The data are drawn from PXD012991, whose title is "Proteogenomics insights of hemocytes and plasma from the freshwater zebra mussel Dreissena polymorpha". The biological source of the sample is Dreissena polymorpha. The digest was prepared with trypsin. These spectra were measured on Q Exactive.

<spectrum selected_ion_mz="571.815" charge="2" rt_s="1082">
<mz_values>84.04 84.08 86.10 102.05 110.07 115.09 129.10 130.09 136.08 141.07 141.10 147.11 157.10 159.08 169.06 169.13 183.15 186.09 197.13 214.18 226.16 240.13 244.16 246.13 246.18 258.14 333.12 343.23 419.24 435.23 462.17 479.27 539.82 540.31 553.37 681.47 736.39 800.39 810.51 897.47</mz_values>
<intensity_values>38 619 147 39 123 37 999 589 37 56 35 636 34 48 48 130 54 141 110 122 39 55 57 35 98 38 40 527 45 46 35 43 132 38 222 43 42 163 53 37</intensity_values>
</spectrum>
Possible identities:
  ANM(+15.99)EKPIPVK - very strong
Modified residues: oxidation on M3
Formula: C50H87N13O15S
Intensity explained: 85%
Protein: Ribosomal protein L3 (DPMN_024036, A0A9D4LP06)
Precursor neutral mass: 1141.615 Da
Order not fixed by the main ion series: A1-N2, P6-I7
Assigned peaks: {"imm. E-H2O": 84.04, "imm. K-NH3": 84.08, "imm. L/I": 86.10, "imm. E": 102.05, "y(1)-H2O": 129.10, "y(1)-NH3": 130.09, "y(1)": 147.11, "b(2)-NH3": 169.06, "PV-CO internal": 169.13, "b(2)": 186.09, "PV internal": 197.13, "KP internal": 226.16, "EK-H2O internal": 240.13, "y(2)": 246.18, "EK internal": 258.14, "b(3)": 333.12, "y(3)": 343.23, "b(4)": 462.17, "y(8)^2": 479.27, "precursor-CH4SO^2": 539.82, "y(5)": 553.37, "y(6)": 681.47, "b(7)": 800.39, "y(7)": 810.51}